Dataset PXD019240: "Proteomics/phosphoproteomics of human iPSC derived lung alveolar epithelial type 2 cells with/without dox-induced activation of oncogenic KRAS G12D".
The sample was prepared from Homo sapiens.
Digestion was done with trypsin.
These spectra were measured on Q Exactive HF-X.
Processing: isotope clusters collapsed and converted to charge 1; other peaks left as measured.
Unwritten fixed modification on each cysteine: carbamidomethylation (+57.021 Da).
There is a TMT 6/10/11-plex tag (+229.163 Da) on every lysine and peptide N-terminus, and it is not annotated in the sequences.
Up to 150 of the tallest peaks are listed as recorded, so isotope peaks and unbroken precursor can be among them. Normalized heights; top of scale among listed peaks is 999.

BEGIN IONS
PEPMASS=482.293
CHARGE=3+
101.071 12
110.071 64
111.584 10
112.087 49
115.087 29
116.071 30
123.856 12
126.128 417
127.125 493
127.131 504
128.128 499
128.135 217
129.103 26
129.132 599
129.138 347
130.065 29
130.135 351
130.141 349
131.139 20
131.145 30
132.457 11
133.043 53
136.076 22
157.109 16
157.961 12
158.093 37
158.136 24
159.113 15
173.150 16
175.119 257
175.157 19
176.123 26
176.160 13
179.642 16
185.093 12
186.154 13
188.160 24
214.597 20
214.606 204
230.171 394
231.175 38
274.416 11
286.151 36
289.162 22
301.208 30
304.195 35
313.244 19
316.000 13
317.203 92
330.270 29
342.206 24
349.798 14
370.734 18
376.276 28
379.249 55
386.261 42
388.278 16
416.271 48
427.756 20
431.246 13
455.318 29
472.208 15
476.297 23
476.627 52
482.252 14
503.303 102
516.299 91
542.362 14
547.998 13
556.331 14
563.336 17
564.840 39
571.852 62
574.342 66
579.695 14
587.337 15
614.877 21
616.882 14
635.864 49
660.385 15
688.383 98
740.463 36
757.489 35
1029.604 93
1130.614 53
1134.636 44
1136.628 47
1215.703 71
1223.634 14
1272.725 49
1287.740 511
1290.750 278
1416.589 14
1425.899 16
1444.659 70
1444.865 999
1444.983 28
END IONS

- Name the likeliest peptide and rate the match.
  SVSANPKQR [99%]

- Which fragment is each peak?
  1444.865 precursor
129.132 reporter
127.131 reporter
128.128 reporter
127.125 reporter
126.128 reporter
230.171 tag ion
130.135 reporter
130.141 reporter
129.138 reporter
175.119 y1
128.135 reporter
503.303 b3
688.383 b5
1029.604 y7
317.203 b1
574.342 b4
571.852 b7^2
379.249 y4^2
112.087 imm(R-17)
416.271 b2
564.840 y8^2
231.175 tag ion isotope
158.093 y1-17
740.463 y4-17
286.151 y2-17
757.489 y4
131.145 reporter
176.123 y1 isotope
427.756 y5-17^2
131.139 reporter
370.734 y4-17^2
563.336 b7-17^2
157.109 y1-18
388.278 a2
660.385 a5
556.331 b4-18
101.071 imm(Q)